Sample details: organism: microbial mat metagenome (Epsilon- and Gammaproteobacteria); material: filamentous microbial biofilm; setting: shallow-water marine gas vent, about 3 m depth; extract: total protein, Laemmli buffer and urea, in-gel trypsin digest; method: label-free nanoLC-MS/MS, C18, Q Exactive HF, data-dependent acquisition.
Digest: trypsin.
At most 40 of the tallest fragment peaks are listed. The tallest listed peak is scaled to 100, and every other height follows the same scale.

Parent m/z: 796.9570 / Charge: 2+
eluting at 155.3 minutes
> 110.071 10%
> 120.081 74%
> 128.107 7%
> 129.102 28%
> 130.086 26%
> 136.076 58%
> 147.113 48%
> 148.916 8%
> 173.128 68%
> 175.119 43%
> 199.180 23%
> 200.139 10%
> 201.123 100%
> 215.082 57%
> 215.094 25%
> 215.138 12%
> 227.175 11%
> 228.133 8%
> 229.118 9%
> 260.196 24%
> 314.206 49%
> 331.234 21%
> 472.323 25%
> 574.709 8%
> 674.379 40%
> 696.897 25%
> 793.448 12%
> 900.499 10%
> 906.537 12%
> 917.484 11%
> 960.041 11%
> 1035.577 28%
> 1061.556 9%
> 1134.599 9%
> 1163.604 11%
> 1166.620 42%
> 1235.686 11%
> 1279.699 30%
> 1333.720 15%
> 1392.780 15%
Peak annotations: no assignments
Peptide call: none found